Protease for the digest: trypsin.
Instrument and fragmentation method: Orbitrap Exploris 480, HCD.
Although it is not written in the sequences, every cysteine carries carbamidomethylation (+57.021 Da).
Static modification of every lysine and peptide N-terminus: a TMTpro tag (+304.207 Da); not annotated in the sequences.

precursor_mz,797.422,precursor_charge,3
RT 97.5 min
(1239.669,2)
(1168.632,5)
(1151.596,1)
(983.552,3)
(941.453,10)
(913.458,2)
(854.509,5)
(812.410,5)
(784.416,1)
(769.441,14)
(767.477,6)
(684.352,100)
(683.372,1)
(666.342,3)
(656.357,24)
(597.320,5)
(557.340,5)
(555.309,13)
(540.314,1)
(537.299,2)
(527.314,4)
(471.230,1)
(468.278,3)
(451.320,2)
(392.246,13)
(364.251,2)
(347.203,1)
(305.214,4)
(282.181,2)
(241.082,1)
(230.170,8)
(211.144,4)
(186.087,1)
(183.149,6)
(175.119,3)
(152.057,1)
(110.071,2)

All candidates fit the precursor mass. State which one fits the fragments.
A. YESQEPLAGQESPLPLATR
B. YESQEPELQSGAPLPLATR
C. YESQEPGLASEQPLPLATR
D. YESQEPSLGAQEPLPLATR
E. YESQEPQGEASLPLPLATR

A, which is YESQEPLAGQESPLPLATR.

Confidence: very high, 99%
Explained peaks: [(175.119, "y1"), (183.149, "PL-28 internal"), (186.087, "GQ internal"), (211.144, "PL internal"), (282.181, "PLA internal"), (305.214, "whole tag"), (347.203, "y3"), (468.278, "b1"), (540.314, "y5-17"), (557.340, "y5"), (597.320, "b2"), (656.357, "a3"), (666.342, "b3-18"), (684.352, "b3"), (767.477, "y7"), (784.416, "a4"), (812.410, "b4"), (854.509, "y8"), (913.458, "a5"), (941.453, "b5"), (983.552, "y9"), (1151.596, "b7"), (1168.632, "y11"), (1239.669, "y12")]